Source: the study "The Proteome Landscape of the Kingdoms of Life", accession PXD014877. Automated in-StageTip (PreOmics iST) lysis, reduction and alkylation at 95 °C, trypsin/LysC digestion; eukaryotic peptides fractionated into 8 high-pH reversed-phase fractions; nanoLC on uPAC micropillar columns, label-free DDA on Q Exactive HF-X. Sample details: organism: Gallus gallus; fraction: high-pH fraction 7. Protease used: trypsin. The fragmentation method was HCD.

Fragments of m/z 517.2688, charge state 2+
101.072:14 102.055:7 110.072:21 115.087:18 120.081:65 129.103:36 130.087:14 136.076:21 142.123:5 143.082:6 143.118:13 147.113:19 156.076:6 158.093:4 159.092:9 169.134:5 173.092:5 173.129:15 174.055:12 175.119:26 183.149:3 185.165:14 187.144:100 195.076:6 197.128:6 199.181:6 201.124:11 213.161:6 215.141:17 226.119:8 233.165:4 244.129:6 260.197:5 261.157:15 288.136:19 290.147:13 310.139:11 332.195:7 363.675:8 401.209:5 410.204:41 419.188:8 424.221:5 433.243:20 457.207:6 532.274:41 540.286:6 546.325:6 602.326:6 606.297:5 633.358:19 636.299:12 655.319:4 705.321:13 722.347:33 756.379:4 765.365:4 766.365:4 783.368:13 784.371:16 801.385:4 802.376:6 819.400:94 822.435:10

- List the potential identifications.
  - TIPW(kyn)LEDR: very likely

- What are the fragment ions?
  {"y(1)": 175.119, "y(2)": 290.147, "y(3)": 419.188, "y(4)": 532.274, "y(5)": 722.347, "y(6)": 819.400, "y(6)^2": 410.204, "b(2)": 215.141, "y(1)-NH3": 158.093, "y(5)-NH3": 705.321, "y(6)-H2O": 801.385, "y(6)-NH3": 802.376, "b(2)-H2O": 197.128, "a(2)": 187.144, "internal-PW(kyn)": 288.136, "imm. E": 102.055, "imm. W": 159.092}

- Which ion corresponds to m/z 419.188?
  That's y(3) at m/z 419.188, in other words the last 3 residues (EDR), charge 1+.

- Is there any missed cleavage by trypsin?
  Zero missed sites.

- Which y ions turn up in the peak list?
  y1, y2, y3, y4, y5 and y6.